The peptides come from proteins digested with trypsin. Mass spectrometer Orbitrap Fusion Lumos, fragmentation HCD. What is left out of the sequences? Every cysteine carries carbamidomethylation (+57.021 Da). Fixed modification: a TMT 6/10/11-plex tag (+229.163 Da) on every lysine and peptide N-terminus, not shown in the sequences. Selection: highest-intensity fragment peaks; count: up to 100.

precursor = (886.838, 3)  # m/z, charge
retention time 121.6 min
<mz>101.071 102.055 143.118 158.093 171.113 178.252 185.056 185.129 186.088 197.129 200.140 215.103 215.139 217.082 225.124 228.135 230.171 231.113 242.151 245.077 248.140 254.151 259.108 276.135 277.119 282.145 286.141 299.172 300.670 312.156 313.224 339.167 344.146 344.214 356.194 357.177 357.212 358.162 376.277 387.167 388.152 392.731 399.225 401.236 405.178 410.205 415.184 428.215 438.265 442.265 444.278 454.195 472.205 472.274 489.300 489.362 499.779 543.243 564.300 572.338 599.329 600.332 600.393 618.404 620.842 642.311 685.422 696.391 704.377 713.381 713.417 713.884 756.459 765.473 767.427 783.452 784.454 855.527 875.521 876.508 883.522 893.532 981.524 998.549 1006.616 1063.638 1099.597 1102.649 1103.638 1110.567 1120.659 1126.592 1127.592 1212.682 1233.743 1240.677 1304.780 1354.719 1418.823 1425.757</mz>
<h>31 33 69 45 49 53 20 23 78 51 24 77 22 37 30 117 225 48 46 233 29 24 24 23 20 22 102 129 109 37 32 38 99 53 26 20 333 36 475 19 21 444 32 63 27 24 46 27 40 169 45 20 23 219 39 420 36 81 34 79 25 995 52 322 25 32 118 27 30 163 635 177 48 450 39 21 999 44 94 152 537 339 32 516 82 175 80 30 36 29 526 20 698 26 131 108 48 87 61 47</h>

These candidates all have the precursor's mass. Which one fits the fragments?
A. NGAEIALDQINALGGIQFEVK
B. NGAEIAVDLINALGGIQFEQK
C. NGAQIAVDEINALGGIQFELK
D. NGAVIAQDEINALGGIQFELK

Choose C, NGAQIAVDEINALGGIQFELK. Count of matched b and y ions: 4 for A, 4 for B, 23 for C and 20 for D.

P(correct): 0.99
Matched peaks:
784.454  b6
600.332  b4
1127.592  b9
713.417  b5
883.522  b7
1120.659  y8
998.549  b8
376.277  y1
765.473  y4
489.362  y2
893.532  y5
618.404  y3
245.077  int. DE
230.171  whole tag
472.274  b3
1063.638  y7
876.508  y5-NH3
1233.743  y9
299.172  int. INA
685.422  a5
228.135  int. IN
1240.677  b10
286.141  int. AVD
344.146  int. VDE
875.521  y5-H2O
1354.719  b11
1006.616  y6
1099.597  a9
572.338  a4
186.088  int. NA
215.103  int. VD
143.118  int. AV-CO
401.236  b2
1418.823  y11
344.214  b1
600.393  y3-H2O
171.113  int. AV
756.459  a6
1304.780  y10
1425.757  b12
415.184  int. AVDE
242.151  int. QI
158.093  int. NA-CO
444.278  a3
855.527  a7
438.265  y5-H2O^2+
767.427  b6-NH3
339.167  int. EIN-H2O
217.082  int. DE-CO
358.162  int. DEI
1103.638  y8-NH3
102.055  immonium E
981.524  b8-NH3
399.225  int. IAVD
101.071  immonium Q
1102.649  y8-H2O
1110.567  b9-NH3
248.140  int. QF-CO
405.178  int. QFE
696.391  b5-NH3
428.215  int. EINA
1212.682  a10
356.194  int. NALG
200.140  int. IN-CO
259.108  int. FE-H2O
276.135  int. QF
472.205  int. DEIN
185.129  int. IA
357.177  int. EIN
277.119  int. FE
387.167  int. QFE-H2O